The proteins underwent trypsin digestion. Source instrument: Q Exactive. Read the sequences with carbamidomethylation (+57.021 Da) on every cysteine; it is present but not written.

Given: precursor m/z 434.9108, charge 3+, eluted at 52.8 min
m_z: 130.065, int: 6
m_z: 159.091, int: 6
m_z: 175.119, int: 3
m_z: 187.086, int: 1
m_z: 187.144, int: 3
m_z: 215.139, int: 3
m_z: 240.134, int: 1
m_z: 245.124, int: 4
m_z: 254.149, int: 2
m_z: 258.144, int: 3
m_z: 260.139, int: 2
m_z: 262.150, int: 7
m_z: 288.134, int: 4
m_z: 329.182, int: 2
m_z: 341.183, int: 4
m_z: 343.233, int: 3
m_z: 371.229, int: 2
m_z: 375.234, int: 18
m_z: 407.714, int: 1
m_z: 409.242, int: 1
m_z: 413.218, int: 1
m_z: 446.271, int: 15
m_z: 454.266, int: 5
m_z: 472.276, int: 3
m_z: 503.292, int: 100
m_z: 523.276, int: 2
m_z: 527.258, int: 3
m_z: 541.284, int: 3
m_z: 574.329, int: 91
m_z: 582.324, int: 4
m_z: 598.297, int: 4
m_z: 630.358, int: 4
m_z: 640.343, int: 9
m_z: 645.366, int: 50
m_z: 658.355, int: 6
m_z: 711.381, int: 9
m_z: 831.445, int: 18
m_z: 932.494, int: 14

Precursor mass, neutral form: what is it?
1301.711 Da, where the mass equals 3 times (m/z − 1.00728).

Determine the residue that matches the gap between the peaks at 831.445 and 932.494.
The gap comes to 101.049. The residue that fits is threonine (T), residue mass 101.048.

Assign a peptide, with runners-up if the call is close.
1) LTGVTWAAGALSR, 99%

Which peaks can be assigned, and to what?
immonium W at 159.09 | y1 at 175.12 | a2 at 187.14 | b2 at 215.14 | int TGV-18 at 240.13 | y2-17 at 245.12 | b3-18 at 254.15 | int TGV at 258.14 | int TW-28 at 260.14 | y2 at 262.15 | int TW at 288.13 | int GALS at 329.18 | a4 at 343.23 | b4 at 371.23 | y3 at 375.23 | y8-17^2 at 407.71 | y4 at 446.27 | b5-18 at 454.27 | b5 at 472.28 | y5 at 503.29 | y6 at 574.33 | a6 at 630.36 | b6-18 at 640.34 | y7 at 645.37 | b6 at 658.36 | b7-18 at 711.38 | y8 at 831.45 | y9 at 932.49

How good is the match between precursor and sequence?
Calculation gives m/z 434.9103, hence an error of +1.1 ppm.